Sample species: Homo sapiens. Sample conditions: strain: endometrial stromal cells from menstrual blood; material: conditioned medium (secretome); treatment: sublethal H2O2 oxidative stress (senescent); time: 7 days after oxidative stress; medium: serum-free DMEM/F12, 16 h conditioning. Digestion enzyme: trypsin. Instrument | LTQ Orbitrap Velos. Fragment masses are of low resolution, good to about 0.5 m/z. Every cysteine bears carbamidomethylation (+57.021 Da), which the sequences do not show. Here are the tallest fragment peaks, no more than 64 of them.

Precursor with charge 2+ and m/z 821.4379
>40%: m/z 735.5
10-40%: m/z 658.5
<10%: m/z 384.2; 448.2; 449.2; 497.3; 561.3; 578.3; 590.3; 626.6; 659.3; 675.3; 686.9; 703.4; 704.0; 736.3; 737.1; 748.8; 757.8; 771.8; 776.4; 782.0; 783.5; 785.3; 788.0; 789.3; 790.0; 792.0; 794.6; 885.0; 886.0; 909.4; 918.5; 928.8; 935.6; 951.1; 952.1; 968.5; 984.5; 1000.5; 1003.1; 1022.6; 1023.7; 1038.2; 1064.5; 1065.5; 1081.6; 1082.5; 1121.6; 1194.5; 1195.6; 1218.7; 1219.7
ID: GDPGPPGPPPVILPGM[+15.9949]K (secure)
Chemical formula: C75H120N18O21S
Theoretical neutral mass: 1640.8596 Da
Precursor mass error: +1.0 ppm
Matched intensity: 65%
Bonds covered: 6 of 16
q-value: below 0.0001
Protein: Collagen alpha-2(IV) chain (COL4A2, P08572)
Species: Homo sapiens
Observed mass: 1640.861 Da
Ion assignments:
448.2 y4
449.2 y4 isotope
561.3 y5
578.3 b7
658.5 y13++
735.5 y15++
1081.6 b12
1082.5 b12 isotope
1194.5 b13
1195.6 b13 isotope
1218.7 y12
1219.7 y12 isotope